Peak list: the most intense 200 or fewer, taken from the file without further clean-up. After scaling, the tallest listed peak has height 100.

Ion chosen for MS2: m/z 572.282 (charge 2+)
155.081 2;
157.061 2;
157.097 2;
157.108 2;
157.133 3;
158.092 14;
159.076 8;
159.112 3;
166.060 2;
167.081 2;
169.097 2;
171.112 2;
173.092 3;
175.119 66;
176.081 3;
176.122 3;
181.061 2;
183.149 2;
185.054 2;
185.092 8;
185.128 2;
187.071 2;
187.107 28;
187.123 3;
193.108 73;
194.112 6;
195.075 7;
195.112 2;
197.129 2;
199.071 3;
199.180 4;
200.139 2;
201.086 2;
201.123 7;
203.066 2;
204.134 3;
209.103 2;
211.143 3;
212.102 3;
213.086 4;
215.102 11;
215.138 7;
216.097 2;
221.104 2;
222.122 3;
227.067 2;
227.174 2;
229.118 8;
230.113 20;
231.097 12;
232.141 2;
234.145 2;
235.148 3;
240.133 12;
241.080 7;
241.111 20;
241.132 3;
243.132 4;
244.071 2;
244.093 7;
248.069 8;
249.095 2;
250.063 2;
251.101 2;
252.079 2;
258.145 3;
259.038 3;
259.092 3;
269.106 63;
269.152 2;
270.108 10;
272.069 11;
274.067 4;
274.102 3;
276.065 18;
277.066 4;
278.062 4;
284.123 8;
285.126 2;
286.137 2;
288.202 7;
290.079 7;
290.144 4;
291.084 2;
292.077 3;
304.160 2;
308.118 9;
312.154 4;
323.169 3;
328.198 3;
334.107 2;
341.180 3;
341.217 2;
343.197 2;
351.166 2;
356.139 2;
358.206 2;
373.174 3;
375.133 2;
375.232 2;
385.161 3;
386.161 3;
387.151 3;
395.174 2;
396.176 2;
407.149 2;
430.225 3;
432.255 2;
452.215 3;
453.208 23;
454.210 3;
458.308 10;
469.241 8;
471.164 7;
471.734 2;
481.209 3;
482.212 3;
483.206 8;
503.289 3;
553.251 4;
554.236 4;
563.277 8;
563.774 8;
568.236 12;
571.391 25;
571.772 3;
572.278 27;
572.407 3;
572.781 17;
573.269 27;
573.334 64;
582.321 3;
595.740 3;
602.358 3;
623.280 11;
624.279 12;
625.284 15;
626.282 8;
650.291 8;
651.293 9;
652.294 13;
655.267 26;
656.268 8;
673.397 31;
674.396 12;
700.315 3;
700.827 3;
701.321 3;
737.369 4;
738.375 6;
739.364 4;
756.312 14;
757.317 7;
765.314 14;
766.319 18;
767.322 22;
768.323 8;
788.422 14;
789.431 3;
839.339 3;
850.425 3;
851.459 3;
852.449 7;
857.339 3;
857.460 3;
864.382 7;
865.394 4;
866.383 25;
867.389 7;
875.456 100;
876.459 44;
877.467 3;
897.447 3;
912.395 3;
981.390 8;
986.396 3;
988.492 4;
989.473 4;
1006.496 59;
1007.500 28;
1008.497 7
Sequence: HMSDAVQSLR (very strong)
Modified residues: none
Elemental formula: C46H78N16O16S
Share of listed intensity explained: 38%
Bond coverage: 9 of 9
Ions assigned: 175.12 is y1, 288.20 is y2, 375.23 is y3, 503.29 is y4, 602.36 is y5, 673.40 is y6, 788.42 is y7, 875.46 is y8, 1006.50 is y9, 269.11 is b2, 356.14 is b3, 471.16 is b4, 157.11 is y1-H2O, 158.09 is y1-NH3, 358.21 is y3-NH3, 328.20 is y6-H2O(2+), 988.49 is y9-H2O, 989.47 is y9-NH3, 839.34 is b8-NH3, 241.11 is a2, 563.28 is prec-H2O(2+), 572.28 is prec(2+), 274.10 is int. SDA, 286.14 is int. DAV, 334.11 is int. MSD, 373.17 is int. SDAV, 176.12 is y1 iso1, 270.11 is b2 iso1, 563.77 is prec-H2O(2+) iso1, 572.78 is prec(2+) iso1, 674.40 is y6 iso1, 789.43 is y7 iso1, 876.46 is y8 iso1, 877.47 is y8 iso2, 1007.50 is y9 iso1, 1008.50 is y9 iso2

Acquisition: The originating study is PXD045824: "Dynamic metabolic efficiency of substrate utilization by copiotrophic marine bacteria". The study's record names Alteromonas macleodii and Ruegeria pomeroyi DSS-3. The sample: strain: DSS-3; material: cells; medium: acetate. The digesting enzyme was trypsin. Mass spectrometer: Orbitrap Fusion.